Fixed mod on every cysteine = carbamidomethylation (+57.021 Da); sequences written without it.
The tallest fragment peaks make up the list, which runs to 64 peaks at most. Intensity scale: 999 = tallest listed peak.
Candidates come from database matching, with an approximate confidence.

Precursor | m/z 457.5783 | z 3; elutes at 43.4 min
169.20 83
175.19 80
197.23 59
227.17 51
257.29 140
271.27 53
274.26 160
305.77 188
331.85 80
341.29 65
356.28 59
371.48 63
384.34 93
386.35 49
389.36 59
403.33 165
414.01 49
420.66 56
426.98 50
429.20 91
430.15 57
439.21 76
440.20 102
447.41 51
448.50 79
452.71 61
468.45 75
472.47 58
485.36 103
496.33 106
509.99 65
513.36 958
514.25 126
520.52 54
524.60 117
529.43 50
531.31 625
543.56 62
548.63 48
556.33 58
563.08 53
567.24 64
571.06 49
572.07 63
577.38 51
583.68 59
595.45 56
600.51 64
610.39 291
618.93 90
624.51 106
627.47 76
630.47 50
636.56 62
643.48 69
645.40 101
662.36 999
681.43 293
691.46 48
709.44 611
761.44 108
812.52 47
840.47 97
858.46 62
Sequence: NRLEPVMQEVR
How sure: confident, 99%
Mods: none | Elemental formula: C57H99N19O18S | Calculated monoisotopic mass: 1369.7136 Da | Error: -0.4 ppm | Intensity explained: 63% | Bond coverage: 9 of 10 | Protein match: Apolipoprotein A-I (APOA1, A0A6J0TLI1) | Residues: 141-151 | Neutral mass: 1369.713 Da | Order not fixed by the main ion series: N1-R2
Peak identities:
169.20 83 ?
175.19 80 y1
197.23 59 ?
227.17 51 ?
257.29 140 b4^2 or y2-17
271.27 53 b2
274.26 160 y2
305.77 188 b5^2
331.85 80 y5^2
341.29 65 ?
356.28 59 a3
371.48 63 ?
384.34 93 b3
386.35 49 ?
389.36 59 ?
403.33 165 y3
414.01 49 ?
420.66 56 ?
426.98 50 ?
429.20 91 ?
430.15 57 ?
439.21 76 ?
440.20 102 ?
447.41 51 ?
448.50 79 ?
452.71 61 ?
468.45 75 ?
472.47 58 ?
485.36 103 ?
496.33 106 b4-17
509.99 65 ?
513.36 958 b4
514.25 126 b4 isotope
520.52 54 ?
524.60 117 ?
529.43 50 ?
531.31 625 y4
543.56 62 ?
548.63 48 ?
556.33 58 ?
563.08 53 ?
567.24 64 ?
571.06 49 ?
572.07 63 ?
577.38 51 ?
583.68 59 ?
595.45 56 ?
600.51 64 ?
610.39 291 b5
618.93 90 ?
624.51 106 ?
627.47 76 ?
630.47 50 ?
636.56 62 ?
643.48 69 ?
645.40 101 y5-17
662.36 999 y5
681.43 293 ?
691.46 48 b6-18
709.44 611 b6
761.44 108 y6
812.52 47 ?
840.47 97 b7
858.46 62 y7

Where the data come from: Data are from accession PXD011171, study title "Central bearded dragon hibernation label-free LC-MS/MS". The sample was prepared from Pogona vitticeps. Digested with trypsin. Instrument: Orbitrap Fusion Lumos. Fragment tolerance: 0.5 m/z.